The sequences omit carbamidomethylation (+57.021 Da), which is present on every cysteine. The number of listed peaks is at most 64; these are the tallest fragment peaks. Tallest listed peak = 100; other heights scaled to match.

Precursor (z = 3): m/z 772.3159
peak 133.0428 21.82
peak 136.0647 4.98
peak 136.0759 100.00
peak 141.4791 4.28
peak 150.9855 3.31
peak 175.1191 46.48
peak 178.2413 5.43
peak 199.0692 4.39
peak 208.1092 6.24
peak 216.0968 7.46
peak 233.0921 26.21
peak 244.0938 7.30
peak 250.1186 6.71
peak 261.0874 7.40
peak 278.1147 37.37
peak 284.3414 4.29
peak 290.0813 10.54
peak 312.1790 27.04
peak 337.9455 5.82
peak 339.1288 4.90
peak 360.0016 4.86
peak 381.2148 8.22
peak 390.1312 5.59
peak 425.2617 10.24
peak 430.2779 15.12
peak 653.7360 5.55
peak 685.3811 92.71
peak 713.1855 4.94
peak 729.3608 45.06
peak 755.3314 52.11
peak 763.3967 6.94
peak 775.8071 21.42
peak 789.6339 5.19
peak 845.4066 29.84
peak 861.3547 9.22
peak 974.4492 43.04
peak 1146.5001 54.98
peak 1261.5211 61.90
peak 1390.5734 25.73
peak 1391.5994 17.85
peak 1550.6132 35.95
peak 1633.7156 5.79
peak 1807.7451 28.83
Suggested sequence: YNETSGICEDGDECPYLHR
How sure: 99%
Other possibilities: none close
Mods: only the fixed ones | Molecular formula: C95H139N27O37S2 | Precursor mass error: -0.3 ppm | Explained intensity: 73% | Observed mass: 2313.926 Da | Residues the ladder does not order: Y1-N2, E3-T4, S5-I7, G11-D12, P15-Y16
Assignments: y1 +R 175.1191 | y2 +H 312.1790 | y3 +L 425.2617 | y5 +PY 685.3811 | y6 +C 845.4066 | y7 +E 974.4492 | y9 +GD 1146.5001 | y10 +D 1261.5211 | y11 +E 1390.5734 | y12 +C 1550.6132 | y12++ 775.8071 | y15 +SGI 1807.7451 | b2 +YN 278.1147 | b2-NH3 261.0874 | b3-NH3 390.1312 | a2 250.1186 | internal-NE-CO 216.0968 | internal-NE 244.0938 | internal-CE 290.0813 | immonium C(cam) 133.0428 | immonium Y 136.0759

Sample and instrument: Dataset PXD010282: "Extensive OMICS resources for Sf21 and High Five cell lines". Organisms in this study: Spodoptera frugiperda and Trichoplusia ni. Recorded for this sample: strain: High Five; material: cells; extract: tryptic peptides, high pH reversed-phase prefractionated; method: MaxQuant Andromeda peak list, HCD FTMS. The protein sample was treated with trypsin for digestion. Fragments with a clear isotope pattern were recalculated as singly charged ions.